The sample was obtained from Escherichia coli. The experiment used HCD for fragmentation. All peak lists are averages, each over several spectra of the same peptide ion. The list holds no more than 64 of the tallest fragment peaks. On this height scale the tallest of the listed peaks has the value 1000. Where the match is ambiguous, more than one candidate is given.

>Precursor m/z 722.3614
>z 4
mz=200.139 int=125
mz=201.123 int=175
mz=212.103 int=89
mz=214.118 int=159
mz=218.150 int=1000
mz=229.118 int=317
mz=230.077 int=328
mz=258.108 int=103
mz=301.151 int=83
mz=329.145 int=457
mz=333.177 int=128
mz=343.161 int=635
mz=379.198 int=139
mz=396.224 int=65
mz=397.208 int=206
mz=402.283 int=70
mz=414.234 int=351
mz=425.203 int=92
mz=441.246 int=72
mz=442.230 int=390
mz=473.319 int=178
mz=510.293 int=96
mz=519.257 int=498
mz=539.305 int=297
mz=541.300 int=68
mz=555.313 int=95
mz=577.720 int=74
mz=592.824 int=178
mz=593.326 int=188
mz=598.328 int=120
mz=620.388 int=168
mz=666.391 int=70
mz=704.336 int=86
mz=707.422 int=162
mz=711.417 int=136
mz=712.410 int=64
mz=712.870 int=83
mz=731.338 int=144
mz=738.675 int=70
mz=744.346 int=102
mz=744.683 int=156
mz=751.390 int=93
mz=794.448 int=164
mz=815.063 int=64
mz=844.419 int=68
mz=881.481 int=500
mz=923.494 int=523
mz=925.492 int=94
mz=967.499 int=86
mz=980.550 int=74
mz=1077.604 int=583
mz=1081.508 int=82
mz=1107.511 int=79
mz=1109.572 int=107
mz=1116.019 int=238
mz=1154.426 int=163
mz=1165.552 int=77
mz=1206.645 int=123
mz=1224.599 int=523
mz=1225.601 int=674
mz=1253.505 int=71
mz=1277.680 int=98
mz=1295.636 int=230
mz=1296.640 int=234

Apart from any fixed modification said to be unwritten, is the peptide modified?
No reportable modification.

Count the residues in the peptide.
A total of 27 residues.

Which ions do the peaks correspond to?
y3 402.28, y4 473.32, y5 620.39, y6 707.42, y7 794.45, y8 881.48, y8^2+ 441.25, y9 980.55, y10 1077.60, y10^2+ 539.31, y11 1206.65, y12 1277.68, y14^2+ 751.39, b2 229.12, b3 343.16, b4 442.23, b5 555.31, b4-NH3 425.20, b21-H2O^2+ 1081.51, a2 201.12, a4 414.23, DNV internal 329.15, AEPV internal 397.21

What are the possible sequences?
IDNVLVCPNSNCISHAEPVSSSFAVRK (0.99)

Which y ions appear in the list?
y3, y4, y5, y6, y7, y8, y9, y10, y11, y12 and y14.

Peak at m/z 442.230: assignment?
The peak at m/z 442.230 is the ion b4, which here means the first 4 residues (IDNV), charge 1+.

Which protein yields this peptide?
Aspartate carbamoyltransferase regulatory chain (pyrI, P0A7F3), residues 103 to 129.